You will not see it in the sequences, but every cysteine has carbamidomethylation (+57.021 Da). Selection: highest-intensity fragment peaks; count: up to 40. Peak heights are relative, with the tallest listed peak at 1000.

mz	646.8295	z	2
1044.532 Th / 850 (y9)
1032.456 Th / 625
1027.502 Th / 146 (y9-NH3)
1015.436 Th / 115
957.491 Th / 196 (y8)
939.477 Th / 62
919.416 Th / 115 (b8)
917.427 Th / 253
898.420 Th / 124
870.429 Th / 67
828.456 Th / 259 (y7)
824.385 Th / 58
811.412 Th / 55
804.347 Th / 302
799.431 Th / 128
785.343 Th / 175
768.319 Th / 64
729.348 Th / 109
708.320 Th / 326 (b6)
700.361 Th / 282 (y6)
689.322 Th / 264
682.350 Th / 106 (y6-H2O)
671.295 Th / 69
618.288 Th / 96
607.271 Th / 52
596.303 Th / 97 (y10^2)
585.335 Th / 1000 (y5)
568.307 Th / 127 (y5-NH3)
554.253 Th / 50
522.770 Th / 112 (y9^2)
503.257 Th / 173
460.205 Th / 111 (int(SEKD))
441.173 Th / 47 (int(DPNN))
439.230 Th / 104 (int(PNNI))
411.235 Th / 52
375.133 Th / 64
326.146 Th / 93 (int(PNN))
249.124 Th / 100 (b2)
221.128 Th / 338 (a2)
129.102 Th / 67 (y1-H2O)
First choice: TFSEKDPNNIK 99%
Modifications: none | Formula: C56H89N15O20 | Cleavage: one end was not made by the enzyme

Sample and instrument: Taxonomy: Polytomella sp. SAG 198.80. Sample details: strain: SAG 198.80; material: cells; medium: HBP medium with butyrate (1 gC/L); time: exponential growth phase. Digestion: trypsin. The mass spectrometer was Q Exactive HF.